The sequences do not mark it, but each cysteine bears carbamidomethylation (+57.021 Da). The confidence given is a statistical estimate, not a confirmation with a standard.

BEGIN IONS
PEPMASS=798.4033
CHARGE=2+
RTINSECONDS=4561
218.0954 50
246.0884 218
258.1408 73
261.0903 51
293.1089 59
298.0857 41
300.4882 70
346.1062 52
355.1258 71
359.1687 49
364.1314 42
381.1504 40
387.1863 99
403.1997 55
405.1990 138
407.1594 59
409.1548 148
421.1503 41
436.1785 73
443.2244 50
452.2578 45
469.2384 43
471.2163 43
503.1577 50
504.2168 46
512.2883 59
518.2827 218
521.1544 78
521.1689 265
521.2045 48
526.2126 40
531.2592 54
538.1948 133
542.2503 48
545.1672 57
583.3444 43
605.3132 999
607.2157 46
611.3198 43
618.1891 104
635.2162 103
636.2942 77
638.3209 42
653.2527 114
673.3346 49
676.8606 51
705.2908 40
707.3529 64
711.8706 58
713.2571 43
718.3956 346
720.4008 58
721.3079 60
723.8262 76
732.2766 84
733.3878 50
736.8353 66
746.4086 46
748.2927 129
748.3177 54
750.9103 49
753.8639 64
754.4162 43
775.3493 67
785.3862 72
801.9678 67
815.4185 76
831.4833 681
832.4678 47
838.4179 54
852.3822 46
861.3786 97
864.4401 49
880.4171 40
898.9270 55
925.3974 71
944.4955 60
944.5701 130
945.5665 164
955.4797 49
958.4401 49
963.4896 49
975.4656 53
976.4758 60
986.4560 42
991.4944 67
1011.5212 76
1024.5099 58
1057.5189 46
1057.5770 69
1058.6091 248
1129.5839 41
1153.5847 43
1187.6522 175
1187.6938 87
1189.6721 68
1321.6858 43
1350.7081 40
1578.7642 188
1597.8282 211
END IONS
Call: MNYENILISIEEK
Certainty: confident
Close rivals: n/a
Mods: none; Formula: C70H114N16O24S; Mass error: +0.5 ppm; Intensity explained: 48%; Cleavages seen: 9 of 12; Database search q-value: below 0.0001; Source protein: Enoyl-CoA hydratase (SAMN05444388_108114, A0A1M5REY5); Protein's organism: Flavobacterium johnsoniae; Observed mass: 1594.792 Da
Ion assignments: 218.0954 = a2+ | 246.0884 = b2+ | 258.1408 = y2-H2O+ | 387.1863 = y3-H2O+ | 405.1990 = y3+ | 407.1594 = internal NYE | 409.1548 = b3+ | 518.2827 = y4+ | 521.1689 = b4-NH3+ | 538.1948 = b4+ | 605.3132 = y5+ | 635.2162 = b5-NH3+ | 718.3956 = y6+ | 748.2927 = b6-NH3+ | 831.4833 = y7+ | 861.3786 = b7-NH3+ | 944.5701 = y8+ | 991.4944 = b8+ | 1058.6091 = y9+ | 1187.6522 = y10+ | 1350.7081 = y11+

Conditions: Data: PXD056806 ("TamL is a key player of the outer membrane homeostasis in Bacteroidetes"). The biological source of the sample is Flavobacterium johnsoniae. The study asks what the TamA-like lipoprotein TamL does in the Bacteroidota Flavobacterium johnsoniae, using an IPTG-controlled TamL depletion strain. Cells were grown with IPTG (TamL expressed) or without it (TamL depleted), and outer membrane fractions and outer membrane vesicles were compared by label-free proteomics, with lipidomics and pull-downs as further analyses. Experimental condition: medium: CYE medium. Peptides were produced with trypsin as the protease. Source instrument: timsTOF Pro.